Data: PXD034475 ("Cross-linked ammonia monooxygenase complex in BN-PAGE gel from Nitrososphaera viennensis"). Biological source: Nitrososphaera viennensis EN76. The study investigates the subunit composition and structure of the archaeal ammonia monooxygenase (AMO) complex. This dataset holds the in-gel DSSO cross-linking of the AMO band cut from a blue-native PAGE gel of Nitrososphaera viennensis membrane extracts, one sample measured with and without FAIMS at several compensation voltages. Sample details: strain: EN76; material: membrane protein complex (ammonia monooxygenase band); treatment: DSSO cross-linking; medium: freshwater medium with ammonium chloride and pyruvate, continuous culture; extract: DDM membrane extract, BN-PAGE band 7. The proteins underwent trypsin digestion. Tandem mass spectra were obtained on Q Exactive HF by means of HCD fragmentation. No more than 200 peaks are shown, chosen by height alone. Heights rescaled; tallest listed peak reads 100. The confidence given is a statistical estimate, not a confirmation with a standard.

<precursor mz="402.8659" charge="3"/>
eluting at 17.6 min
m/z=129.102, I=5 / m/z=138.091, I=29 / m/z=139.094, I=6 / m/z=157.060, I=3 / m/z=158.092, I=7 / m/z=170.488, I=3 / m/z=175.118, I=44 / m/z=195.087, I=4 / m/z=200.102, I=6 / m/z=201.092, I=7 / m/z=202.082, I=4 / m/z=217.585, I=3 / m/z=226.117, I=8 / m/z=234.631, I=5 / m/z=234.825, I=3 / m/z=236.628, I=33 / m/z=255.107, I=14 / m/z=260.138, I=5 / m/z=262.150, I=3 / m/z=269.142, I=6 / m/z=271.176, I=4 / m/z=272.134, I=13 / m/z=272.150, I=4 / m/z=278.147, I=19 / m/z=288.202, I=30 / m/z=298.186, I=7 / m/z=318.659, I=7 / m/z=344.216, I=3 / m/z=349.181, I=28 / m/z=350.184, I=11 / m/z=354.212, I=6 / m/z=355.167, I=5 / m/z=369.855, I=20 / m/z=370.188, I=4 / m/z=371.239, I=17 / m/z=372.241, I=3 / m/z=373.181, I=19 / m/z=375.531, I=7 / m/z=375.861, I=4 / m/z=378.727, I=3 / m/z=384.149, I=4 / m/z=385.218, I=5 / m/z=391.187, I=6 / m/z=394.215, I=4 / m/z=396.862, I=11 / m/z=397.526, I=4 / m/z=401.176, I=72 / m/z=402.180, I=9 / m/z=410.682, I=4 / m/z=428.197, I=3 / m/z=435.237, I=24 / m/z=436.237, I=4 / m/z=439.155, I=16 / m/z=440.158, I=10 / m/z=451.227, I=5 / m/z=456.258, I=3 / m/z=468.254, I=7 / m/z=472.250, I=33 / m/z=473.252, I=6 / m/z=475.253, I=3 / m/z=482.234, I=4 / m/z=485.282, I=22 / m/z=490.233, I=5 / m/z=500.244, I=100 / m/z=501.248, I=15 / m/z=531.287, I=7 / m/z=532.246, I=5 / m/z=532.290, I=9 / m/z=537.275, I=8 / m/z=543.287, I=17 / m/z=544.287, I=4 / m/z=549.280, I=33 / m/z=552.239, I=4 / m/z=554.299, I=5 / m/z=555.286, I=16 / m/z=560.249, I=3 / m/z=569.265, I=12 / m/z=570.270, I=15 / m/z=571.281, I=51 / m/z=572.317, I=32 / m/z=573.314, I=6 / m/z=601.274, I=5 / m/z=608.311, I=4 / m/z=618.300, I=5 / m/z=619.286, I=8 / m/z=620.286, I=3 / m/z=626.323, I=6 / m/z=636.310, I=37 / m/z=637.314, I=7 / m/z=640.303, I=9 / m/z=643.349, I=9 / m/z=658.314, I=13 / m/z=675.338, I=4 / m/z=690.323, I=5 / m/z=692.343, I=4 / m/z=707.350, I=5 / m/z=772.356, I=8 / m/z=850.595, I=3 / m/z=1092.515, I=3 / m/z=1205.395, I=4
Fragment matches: y1 +R = 175.118, y2 +I = 288.202, y3 +M(ox) = 435.237, y4 +N = 549.280, y5 +S = 636.310, y5++ = 318.659, y6 +A = 707.350, b2 +DR = 272.134, b3 +E = 401.176, b3++ = 201.092, b4 +V = 500.244, b5 +A = 571.281, b6 +S = 658.314, b7 +N = 772.356, y1-NH3 = 158.092, y2-NH3 = 271.176, y3-CH4SO = 371.239, y4-CH4SO = 485.282, y5-CH4SO = 572.317, y5-H2O = 618.300, y5-NH3 = 619.286, y6-CH4SO = 643.349, y6-NH3 = 690.323, y9-H2O++ = 537.275, b2-NH3 = 255.107, b3-NH3 = 384.149, b4-H2O = 482.234, b6-H2O = 640.303, a3 = 373.181, a4 = 472.250, a5 = 543.287, p-H2O+++ = 396.862, internal SN = 202.082, internal REV = 385.218, internal REVA = 456.258, y3-CH4SO isotope = 372.241, b3 isotope = 402.180, y3 isotope = 436.237, a4 isotope = 473.252, b4 isotope = 501.248, a5 isotope = 544.287, y5-NH3 isotope = 620.286, y5 isotope = 637.314
Likeliest peptide: DREVASNM(ox)IR
Chance of being right: 99%
Elemental formula: C47H83N17O18S
Precursor mass error: -5.3 ppm
Share of listed intensity explained: 63%
Bonds covered: 8 of 9
Residues whose order the peaks leave open: D1-R2